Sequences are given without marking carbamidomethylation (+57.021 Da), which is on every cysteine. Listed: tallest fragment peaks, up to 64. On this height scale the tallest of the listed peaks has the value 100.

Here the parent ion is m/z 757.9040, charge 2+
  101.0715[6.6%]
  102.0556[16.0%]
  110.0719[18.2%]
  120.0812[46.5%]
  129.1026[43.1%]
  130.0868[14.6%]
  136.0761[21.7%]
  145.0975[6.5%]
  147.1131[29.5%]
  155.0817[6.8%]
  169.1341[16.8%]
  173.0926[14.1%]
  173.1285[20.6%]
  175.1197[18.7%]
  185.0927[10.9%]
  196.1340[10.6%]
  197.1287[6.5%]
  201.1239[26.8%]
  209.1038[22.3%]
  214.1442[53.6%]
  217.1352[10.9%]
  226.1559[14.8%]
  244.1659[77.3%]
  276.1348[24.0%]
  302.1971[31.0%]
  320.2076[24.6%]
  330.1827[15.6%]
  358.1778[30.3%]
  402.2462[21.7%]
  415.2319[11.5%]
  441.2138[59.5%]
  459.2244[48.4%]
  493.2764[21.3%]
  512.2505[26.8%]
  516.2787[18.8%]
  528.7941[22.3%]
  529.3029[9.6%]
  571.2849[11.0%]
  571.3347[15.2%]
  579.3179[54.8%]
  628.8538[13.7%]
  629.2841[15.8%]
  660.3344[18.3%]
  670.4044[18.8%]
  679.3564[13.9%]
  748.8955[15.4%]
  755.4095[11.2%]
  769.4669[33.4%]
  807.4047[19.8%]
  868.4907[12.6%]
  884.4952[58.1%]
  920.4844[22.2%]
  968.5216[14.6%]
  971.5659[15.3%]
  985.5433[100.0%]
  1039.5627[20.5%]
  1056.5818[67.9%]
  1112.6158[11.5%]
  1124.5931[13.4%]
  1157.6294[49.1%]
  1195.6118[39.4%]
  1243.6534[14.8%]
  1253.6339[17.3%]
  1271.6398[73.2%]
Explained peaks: 101.07 -> immonium Q, 120.08 -> immonium F, 129.10 -> y1-H2O, 130.09 -> y1-NH3, 145.10 -> TA-CO internal, 147.11 -> y1, 155.08 -> TA-H2O internal, 173.09 -> TA internal, 173.13 -> VT-CO internal, 201.12 -> VT internal, 226.16 -> y2-H2O, 244.17 -> y2, 330.18 -> a3, 358.18 -> b3, 415.23 -> y4, 441.21 -> b4-H2O, 459.22 -> b4, 493.28 -> y9^2+, 512.25 -> b5-H2O, 528.79 -> y10^2+, 571.33 -> y5, 579.32 -> y11^2+, 628.85 -> y12^2+, 670.40 -> y6, 748.90 -> precursor-H2O^2+, 769.47 -> y7, 884.50 -> y8, 968.52 -> y9-NH3, 985.54 -> y9, 1039.56 -> y10-NH3, 1056.58 -> y10, 1157.63 -> y11, 1243.65 -> a12, 1253.63 -> b12-H2O, 1271.64 -> b12
Best candidate: (pyro)-QFVTATDVVRGNPK [0.99]
Modifications: cyclisation to pyroglutamate on the N-terminus
Elemental formula: C67H107N19O21
Explained intensity: 67%
Bonds covered: 11 of 13
Measured neutral mass: 1513.793 Da
Order not fixed by the main ion series: Q1-F2, G11-N12

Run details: The sample was prepared from Homo sapiens. Proteins were digested with trypsin. Frag. method: HCD.